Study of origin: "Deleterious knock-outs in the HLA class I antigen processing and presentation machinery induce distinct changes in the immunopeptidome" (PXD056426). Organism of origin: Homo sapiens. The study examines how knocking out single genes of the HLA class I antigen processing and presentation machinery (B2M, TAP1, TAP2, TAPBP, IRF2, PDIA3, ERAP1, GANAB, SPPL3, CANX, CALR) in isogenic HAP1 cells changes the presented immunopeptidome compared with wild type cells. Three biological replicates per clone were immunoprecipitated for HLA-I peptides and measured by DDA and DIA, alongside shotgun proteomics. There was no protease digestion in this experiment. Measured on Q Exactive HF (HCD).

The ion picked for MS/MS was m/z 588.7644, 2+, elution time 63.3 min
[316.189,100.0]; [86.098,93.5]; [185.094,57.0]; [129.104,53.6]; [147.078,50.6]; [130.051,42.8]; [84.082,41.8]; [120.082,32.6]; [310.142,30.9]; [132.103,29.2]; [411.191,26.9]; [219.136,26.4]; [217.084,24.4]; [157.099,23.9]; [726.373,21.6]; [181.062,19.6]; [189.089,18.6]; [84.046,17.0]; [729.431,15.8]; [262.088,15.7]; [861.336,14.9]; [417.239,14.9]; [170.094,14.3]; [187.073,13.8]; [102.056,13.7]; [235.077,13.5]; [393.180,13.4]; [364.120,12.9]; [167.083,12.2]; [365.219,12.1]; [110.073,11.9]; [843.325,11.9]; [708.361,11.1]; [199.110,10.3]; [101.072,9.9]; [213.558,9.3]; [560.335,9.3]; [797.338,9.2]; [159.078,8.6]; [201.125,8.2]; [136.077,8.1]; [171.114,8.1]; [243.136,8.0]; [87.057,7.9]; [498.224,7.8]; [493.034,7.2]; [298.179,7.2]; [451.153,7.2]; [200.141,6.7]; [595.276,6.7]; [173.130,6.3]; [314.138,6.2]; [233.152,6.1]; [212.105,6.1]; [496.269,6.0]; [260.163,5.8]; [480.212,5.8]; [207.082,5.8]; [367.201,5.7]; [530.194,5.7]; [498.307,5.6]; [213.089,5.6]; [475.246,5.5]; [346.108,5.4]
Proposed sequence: SEM(ox)SPPDTPSL
Confidence: confident, 99%
Not ruled out: none close
Elemental formula: C48H77N11O21S; Theoretical neutral mass: 1175.5016 Da; Error: +10.7 ppm; Intensity explained: 47%; Bond coverage: 7 of 10; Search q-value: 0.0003; Observed mass: 1175.514 Da; Stretches of unproven order: S1-E2, P5-D7
Fragment matches: 84.05 = imm. E-H2O | 86.10 = imm. L/I | 102.06 = imm. E | 132.10 = y1 | 189.09 = a2 | 201.13 = y2-H2O | 217.08 = b2 | 219.14 = y2 | 298.18 = y3-H2O | 310.14 = internal PPD | 314.14 = internal PDT | 316.19 = y3 | 346.11 = b3-H2O | 364.12 = b3 | 411.19 = internal PPDT | 417.24 = y4 | 451.15 = b4 | 498.22 = internal PDTPS | 530.19 = b5-H2O | 595.28 = internal PPDTPS | 708.36 = y7-H2O | 726.37 = y7 | 797.34 = b8-CH4SO | 843.33 = b8-H2O | 861.34 = b8